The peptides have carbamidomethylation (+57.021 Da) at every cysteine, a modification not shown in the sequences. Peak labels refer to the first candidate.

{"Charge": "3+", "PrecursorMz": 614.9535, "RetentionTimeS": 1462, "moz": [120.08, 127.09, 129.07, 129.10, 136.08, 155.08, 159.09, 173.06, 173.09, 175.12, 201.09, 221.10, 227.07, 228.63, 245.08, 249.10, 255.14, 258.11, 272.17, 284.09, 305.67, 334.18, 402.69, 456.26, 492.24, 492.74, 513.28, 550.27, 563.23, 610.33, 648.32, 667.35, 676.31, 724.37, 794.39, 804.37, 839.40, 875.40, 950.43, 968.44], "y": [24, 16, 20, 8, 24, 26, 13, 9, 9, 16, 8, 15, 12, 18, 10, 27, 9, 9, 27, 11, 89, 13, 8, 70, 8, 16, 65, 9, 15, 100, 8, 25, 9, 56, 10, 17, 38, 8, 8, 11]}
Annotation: 175.12 = y1 +R, 272.17 = y2 +P, 456.26 = y4 +PS, 228.63 = y4^2, 513.28 = y5 +G, 610.33 = y6 +P, 305.67 = y6^2, 667.35 = y7 +G, 334.18 = y7^2, 724.37 = y8 +G, 839.40 = y9 +D, 968.44 = y10 +E, 563.23 = b4, 676.31 = b5 +L, 804.37 = b7 +AG, 875.40 = b8 +A, 255.14 = y2-NH3, 950.43 = y10-H2O, 648.32 = a5, 127.09 = GP-CO internal, 129.07 = AG internal, 155.08 = GP internal, 173.06 = DG internal, 173.09 = AE-CO internal, 201.09 = AE internal, 227.07 = ED-H2O internal, 245.08 = ED internal, 258.11 = GAE internal, 159.09 = Imm-W
Putative peptide: WTQM[+15.9949]LAGAEDGGPGPSPR 99%
Calculated mass: 1841.8366 Da | Protein: Multiple epidermal growth factor-like domains protein 8 (MEGF8, Q7Z7M0) | Protein positions: 1549-1566 | Species: Homo sapiens | Neutral mass: 1841.839 Da | Order not shown by the fragments: W1-M4, A6-G7, P15-S16

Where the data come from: The sample was sourced from Homo sapiens. The sample: material: urine; clinical group: healthy; extract: protein fraction (ultrafiltration retentate, digested); fraction: fraction 3-5; method: LC-MS/MS, Q Exactive. The method of fragmentation was HCD.